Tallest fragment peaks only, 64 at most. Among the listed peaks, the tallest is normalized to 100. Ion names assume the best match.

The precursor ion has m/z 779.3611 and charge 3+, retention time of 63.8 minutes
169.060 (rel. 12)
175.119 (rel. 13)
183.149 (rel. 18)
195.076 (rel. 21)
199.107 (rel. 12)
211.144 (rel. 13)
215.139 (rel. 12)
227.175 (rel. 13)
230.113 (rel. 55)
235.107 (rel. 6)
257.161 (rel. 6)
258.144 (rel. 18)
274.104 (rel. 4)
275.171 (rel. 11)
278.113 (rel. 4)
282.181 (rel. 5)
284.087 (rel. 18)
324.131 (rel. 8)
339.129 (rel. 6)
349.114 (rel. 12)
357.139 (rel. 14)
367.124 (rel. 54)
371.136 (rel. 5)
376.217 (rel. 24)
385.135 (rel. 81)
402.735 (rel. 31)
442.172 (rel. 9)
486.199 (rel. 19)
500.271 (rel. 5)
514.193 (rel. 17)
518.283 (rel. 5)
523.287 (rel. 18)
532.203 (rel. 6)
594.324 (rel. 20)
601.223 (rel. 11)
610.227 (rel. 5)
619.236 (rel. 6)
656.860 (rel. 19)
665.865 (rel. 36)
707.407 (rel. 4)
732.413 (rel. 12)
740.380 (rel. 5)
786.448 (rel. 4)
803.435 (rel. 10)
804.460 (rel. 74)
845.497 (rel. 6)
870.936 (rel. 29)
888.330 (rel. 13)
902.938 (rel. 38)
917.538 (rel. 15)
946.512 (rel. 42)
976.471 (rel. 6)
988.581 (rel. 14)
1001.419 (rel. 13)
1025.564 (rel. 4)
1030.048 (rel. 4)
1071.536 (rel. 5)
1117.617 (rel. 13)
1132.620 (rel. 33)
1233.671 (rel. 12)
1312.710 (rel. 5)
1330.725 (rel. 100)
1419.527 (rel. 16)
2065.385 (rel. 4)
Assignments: 169.060 is b2 | 183.149 is int. LP-CO | 211.144 is int. LP | 230.113 is int. TQ | 235.107 is int. FS | 257.161 is y2-H2O | 258.144 is y2-NH3 | 274.104 is int. GDT | 275.171 is y2 | 282.181 is int. ALP | 284.087 is b3 | 324.131 is int. GHE | 357.139 is a4 | 367.124 is b4-H2O | 376.217 is y3 | 385.135 is b4 | 402.735 is y7²⁺ | 514.193 is b5-H2O | 523.287 is y4 | 532.203 is b5 | 594.324 is y5 | 601.223 is b6-H2O | 610.227 is b11²⁺ | 619.236 is b6 | 707.407 is y6 | 786.448 is y7-H2O | 804.460 is y7 | 870.936 is y16-CH4SO²⁺ | 902.938 is y16²⁺ | 917.538 is y8 | 976.471 is y17²⁺ | 988.581 is y9 | 1117.617 is y10 | 1419.527 is b13
Interpretation: (-17.03)-QGDTFSC(+57.02)M(+15.99)VGHEALPLAFTQK
Assignment confidence: near certain
Monoisotopic mass: 2335.0613 Da | Bond coverage: 14 of 20 | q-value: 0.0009 | Neutral mass: 2335.061 Da | Order not shown by the fragments: Q1-G2, C7-H11, Q20-K21

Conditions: Protease used: trypsin. Tandem mass spectra were obtained on Q Exactive HF.